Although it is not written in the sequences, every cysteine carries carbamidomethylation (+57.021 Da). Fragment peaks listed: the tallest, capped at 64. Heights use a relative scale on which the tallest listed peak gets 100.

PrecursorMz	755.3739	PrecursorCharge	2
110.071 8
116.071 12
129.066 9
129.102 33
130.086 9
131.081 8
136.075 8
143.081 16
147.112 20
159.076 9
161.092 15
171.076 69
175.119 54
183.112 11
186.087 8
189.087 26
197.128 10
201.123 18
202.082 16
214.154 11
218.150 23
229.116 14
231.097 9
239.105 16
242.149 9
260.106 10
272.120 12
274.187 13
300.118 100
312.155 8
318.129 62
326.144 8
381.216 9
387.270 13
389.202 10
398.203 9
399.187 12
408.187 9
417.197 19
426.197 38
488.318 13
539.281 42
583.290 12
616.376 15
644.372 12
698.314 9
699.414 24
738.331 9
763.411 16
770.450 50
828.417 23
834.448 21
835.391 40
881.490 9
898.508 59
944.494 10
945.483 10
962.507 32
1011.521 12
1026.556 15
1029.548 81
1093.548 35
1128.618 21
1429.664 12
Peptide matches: {"STEVMQAM(ox)QTLVR": "99%"}
Mods: oxidation on M8
Molecular formula: C61H108N18O22S2
Monoisotopic mass: 1508.7327 Da
Mass error: +0.4 ppm
Cleavages seen: 11 of 12
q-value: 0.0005
Source protein: Charged multivesicular body protein 3 (Vps24, A0A1V0JHV4)
Taxon: Spodoptera frugiperda
Neutral mass: 1508.733 Da
What each peak is: a2+ 161.092; b2-H2O+ 171.076; y1+ 175.119; b2+ 189.087; y2+ 274.187; b3-H2O+ 300.118; b3+ 318.129; y3+ 387.270; a4+ 389.202; b4-H2O+ 399.187; b4+ 417.197; y4+ 488.318; y5+ 616.376; y6-CH4SO+ 699.414; y6+ 763.411; y7-CH4SO+ 770.450; y7+ 834.448; y8-CH4SO+ 898.508; y8-H2O+ 944.494; y8-NH3+ 945.483; y8+ 962.507; y9-CH4SO+ 1029.548; y9+ 1093.548; y10-CH4SO+ 1128.618

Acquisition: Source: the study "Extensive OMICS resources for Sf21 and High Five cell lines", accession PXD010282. Species in the dataset: Spodoptera frugiperda and Trichoplusia ni. Sample conditions: strain: Sf21; material: cells; extract: tryptic peptides, high pH reversed-phase prefractionated; method: MaxQuant Andromeda peak list, HCD FTMS. Peptides were produced with trypsin as the protease. Processing: isotope clusters collapsed and converted to charge 1; other peaks left as measured.